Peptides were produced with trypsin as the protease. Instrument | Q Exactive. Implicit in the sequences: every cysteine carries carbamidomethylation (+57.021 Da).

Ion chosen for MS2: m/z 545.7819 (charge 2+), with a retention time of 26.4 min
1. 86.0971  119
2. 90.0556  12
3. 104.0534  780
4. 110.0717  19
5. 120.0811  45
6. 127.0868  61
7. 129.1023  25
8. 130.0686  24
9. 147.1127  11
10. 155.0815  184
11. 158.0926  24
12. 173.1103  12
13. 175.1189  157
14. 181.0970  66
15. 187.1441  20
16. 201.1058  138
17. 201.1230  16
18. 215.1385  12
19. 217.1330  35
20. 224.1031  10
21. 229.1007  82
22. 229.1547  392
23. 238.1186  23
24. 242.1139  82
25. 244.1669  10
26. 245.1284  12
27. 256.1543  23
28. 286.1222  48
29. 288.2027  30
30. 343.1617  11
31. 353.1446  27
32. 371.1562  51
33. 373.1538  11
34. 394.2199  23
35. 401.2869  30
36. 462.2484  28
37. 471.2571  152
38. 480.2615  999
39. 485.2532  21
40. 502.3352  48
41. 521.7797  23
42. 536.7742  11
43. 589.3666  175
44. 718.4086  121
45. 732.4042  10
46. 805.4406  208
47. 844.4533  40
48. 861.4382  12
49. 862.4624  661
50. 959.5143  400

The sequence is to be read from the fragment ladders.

The neutral mass calculated from the precursor m/z 545.7819 and charge 2+ is 1089.549 Da.

y ions: C-terminus first, starting mass water plus a proton (19.018):
y1 175.1189: +156.1011 = R
y2 288.2027: +113.0838 = L/I
y3 401.2869: +113.0842 = L/I
y4 502.3352: +101.0483 = T
y5 589.3666: +87.0314 = S
y6 718.4086: +129.0420 = E
y7 805.4406: +87.0320 = S
y8 862.4624: +57.0218 = G
y9 959.5143: +97.0519 = P
The gap from the last y ion to the whole peptide (MH+) is 131.04, which corresponds to M

The b-ion series, read from the N-terminus, with a start of 1.007 (one proton):
b2 229.1007: +228.0934 = a gap that fits D + L/I, or E + V, or M + P, or N + N (order open)
b3 286.1222: +57.0215 = G
b4 373.1538: +87.0316 = S

The assignment is MPGSESTLLR, and calculation gives its mass as 1089.549 Da. The mass differences alone cannot distinguish L from I.

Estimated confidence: 99%
Peak annotations: 86.10 -> imm. L/I, 104.05 -> imm. M, 127.09 -> internal PG-CO, 155.08 -> internal PG, 158.09 -> y1-NH3, 175.12 -> y1, 187.14 -> internal TL-CO, 201.11 -> a2, 215.14 -> internal TL, 224.10 -> internal PGS-H2O, 229.10 -> b2, 242.11 -> internal PGS, 286.12 -> b3, 288.20 -> y2, 371.16 -> internal PGSE, 373.15 -> b4, 394.22 -> y7-H2O²⁺, 401.29 -> y3, 471.26 -> y9-H2O²⁺, 480.26 -> y9²⁺, 502.34 -> y4, 536.77 -> precursor-H2O²⁺, 589.37 -> y5, 718.41 -> y6, 805.44 -> y7, 844.45 -> y8-H2O, 862.46 -> y8, 959.51 -> y9